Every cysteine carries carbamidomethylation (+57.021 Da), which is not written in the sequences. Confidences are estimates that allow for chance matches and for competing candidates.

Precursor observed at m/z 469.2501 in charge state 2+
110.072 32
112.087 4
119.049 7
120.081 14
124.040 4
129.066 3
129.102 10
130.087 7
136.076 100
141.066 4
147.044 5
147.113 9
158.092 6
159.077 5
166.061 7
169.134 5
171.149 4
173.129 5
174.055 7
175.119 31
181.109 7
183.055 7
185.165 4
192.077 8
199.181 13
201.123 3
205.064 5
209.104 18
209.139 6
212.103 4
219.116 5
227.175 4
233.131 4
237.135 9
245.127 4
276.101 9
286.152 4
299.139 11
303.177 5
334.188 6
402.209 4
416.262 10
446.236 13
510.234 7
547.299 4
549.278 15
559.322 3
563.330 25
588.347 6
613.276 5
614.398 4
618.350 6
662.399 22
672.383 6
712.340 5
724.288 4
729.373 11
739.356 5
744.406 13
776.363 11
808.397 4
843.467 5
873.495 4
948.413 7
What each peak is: 175.119 = y1+ +R | 303.177 = y2+ +Q | 416.262 = y3+ +L | 563.330 = y4+ +F | 662.399 = y5+ +V | 129.066 = b2+ +AG | 276.101 = b3+ +M[Oxidation] | 158.092 = y1-NH3+ | 286.152 = y2-NH3+ | 212.103 = b3-CH4SO+ | 112.087 = imm R-NH3 | 120.081 = imm F
Likeliest peptide: AGM[Oxidation]VFLQR (confidence 99%)
Mods: oxidation on M3 | Precursor mass error: +0.6 ppm | Matched intensity: 23% | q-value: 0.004 | Neutral mass: 936.486 Da | Order not fixed by the main ion series: A1-G2

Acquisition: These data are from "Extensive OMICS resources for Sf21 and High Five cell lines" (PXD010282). The study's record names Spodoptera frugiperda and Trichoplusia ni. Conditions of this sample: strain: Sf21; material: cells; extract: tryptic peptides, high pH reversed-phase prefractionated; method: MaxQuant Andromeda peak list, HCD FTMS. enzyme=trypsin. Peaks come from MaxQuant's processed lists, in which most multiply charged fragments are given as 1+.